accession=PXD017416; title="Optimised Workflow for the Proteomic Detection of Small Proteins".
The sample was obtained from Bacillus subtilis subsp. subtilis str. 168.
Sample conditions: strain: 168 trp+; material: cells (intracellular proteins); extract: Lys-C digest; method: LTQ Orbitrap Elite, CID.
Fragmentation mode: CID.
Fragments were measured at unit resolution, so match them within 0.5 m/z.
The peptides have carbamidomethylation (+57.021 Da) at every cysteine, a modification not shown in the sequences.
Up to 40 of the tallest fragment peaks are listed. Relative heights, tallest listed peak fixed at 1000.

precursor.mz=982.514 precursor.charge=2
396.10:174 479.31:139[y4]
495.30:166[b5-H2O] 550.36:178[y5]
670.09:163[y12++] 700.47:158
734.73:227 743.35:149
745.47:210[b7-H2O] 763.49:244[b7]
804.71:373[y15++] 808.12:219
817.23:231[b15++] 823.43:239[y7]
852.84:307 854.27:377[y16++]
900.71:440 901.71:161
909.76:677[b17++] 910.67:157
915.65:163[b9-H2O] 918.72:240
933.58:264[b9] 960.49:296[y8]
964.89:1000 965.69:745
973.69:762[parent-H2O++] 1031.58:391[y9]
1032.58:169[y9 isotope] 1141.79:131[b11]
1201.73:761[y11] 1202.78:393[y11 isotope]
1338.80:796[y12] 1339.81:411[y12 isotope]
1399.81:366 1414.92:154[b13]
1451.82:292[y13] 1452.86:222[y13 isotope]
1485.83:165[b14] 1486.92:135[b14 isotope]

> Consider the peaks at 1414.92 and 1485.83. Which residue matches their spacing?
That is a gap of 70.91, so it matches alanine (A) (residue mass 71.04).

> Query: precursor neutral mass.
Mass (neutral) 1963.013 Da, computed as (m/z − 1.00728) × 2.

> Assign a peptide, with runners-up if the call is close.
EQVGVIHGIAHCIAFANK
Conf.: 99%

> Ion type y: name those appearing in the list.
y4, y5, y7, y8, y9, y11, y12, y13, y15 and y16.

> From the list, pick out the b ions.
b7, b9, b11, b13, b14, b15 and b17.

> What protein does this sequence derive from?
Enoyl-[acyl-carrier-protein] reductase [NADH] FabI (fabI, P54616), residues 83 to 100.